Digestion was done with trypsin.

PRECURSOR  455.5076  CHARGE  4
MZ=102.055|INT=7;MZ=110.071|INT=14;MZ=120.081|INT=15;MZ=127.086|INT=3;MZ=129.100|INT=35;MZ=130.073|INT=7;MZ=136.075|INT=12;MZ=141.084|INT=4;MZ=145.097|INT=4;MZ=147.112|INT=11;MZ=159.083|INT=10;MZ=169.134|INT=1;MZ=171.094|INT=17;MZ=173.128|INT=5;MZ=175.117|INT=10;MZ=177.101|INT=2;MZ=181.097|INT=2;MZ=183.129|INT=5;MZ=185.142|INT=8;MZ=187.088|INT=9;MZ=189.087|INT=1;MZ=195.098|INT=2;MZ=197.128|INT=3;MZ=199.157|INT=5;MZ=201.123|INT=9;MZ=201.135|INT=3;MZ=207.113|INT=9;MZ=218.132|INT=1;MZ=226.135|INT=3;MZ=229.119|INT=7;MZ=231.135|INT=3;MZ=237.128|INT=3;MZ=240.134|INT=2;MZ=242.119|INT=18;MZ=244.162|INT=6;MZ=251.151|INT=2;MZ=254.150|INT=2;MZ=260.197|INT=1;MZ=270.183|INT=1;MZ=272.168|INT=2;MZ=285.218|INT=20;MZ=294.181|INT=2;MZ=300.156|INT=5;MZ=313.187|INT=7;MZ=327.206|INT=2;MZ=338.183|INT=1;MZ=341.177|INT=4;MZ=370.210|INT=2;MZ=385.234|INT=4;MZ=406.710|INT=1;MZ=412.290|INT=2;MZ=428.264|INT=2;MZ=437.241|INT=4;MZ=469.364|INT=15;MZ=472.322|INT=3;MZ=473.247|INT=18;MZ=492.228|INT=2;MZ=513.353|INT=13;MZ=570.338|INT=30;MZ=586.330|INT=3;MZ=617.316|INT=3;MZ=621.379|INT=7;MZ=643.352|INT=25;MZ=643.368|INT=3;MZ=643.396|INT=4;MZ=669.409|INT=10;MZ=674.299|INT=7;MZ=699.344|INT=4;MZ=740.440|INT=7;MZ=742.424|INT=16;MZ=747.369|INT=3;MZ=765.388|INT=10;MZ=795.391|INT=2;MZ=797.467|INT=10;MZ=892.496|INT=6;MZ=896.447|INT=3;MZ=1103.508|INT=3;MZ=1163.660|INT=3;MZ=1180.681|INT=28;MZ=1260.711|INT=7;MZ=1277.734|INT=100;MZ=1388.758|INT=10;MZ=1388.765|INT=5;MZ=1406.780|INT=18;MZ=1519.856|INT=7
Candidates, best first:
1. IDAIEPPTRPTDKPLR, probability 90%
Molecular formula: C80H135N23O25
Monoisotopic mass: 1817.9999 Da
Error: +0.7 ppm
Bonds covered: 7 of 15
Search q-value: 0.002
Precursor neutral mass: 1818.001 Da
Residues whose order the peaks leave open: I1-D2, P7-D12, K13-L15
Interpreted peaks: [(102.055, "imm E"), (175.117, "y1"), (201.123, "a2"), (229.119, "b2"), (300.156, "b3"), (437.241, "int IEPP"), (513.353, "y4"), (1163.660, "y10-NH3"), (1180.681, "y10"), (1260.711, "y11-NH3"), (1277.734, "y11"), (1388.765, "y12-H2O"), (1406.780, "y12"), (1519.856, "y13")]